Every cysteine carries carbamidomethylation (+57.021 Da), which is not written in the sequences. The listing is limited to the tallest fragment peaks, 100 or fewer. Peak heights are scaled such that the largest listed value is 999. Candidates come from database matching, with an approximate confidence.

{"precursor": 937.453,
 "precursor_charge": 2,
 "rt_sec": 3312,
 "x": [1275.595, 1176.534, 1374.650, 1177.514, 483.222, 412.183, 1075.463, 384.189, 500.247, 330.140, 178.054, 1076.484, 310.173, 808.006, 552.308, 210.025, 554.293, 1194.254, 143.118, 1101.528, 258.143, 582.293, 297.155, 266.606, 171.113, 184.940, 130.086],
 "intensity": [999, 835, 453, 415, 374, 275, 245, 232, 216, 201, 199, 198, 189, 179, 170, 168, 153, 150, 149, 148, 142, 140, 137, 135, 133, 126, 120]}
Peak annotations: y(2) +YK at 310.173, y(4) +EL at 552.308, y(8) at 1075.463, y(9) +T at 1176.534, y(10) +V at 1275.595, y(11) +V at 1374.650, b(2) +GL at 171.113, b(3) +S at 258.143, b(6) +GNA at 500.247, y(1)-NH3 at 130.086, b(4)-H2O at 297.155, b(5)-NH3 at 412.183, b(6)-NH3 at 483.222, b(7)-NH3 at 582.293, a(2) at 143.118, internal SGNA at 330.140
Candidates, best first:
* GLSGNAVVTSFCEELYK (high)
PTMs: only the fixed ones; Elemental formula: C82H128N20O28S; Explained intensity: 69%; Backbone bonds with an ion: 8 of 16; Order not shown by the fragments: G1-L2, G4-A6, S10-E13, E14-L15, Y16-K17

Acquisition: Peptides were produced with trypsin as the protease. Recorded with HCD fragmentation (instrument: Q Exactive).